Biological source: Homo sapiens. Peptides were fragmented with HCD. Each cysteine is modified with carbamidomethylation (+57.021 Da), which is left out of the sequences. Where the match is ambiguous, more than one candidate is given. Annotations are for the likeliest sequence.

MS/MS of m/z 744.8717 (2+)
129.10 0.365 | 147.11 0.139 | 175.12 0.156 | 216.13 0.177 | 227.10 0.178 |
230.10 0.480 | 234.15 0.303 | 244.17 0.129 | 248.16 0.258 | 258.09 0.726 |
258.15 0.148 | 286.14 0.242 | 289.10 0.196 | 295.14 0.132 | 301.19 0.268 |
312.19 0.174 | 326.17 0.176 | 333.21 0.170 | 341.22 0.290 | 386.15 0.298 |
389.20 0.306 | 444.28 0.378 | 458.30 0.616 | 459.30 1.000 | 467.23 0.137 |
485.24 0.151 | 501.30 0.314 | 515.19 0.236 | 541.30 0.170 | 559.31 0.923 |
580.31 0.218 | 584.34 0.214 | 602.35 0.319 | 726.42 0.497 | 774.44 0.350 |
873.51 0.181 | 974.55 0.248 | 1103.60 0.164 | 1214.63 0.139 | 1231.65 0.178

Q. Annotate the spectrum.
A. y1+ at 147.11, y2+ at 234.15, y3+ at 333.21, y5+ at 559.31, y7+ at 774.44, y8+ at 873.51, y9+ at 974.55, y10+ at 1103.60, y11+ at 1231.65, b2+ at 258.09, b3+ at 386.15, b4+ at 515.19, y1-H2O+ at 129.10, y2-H2O+ at 216.13, y5-H2O+ at 541.30, y11-NH3+ at 1214.63, a2+ at 230.10, PE internal at 227.10, CQ internal at 289.10, PEV internal at 326.17

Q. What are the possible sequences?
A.
#1 PCQETVSKPEVSK | confident, 99%

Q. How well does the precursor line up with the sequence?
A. Error -0.1 ppm vs. calculated m/z 744.8718.

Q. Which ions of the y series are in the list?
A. y1, y2, y3, y5, y7, y8, y9, y10 and y11.

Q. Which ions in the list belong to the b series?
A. b2, b3 and b4.

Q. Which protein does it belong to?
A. Proline-rich transmembrane protein 2 (PRRT2, Q7Z6L0), residues 104 to 116.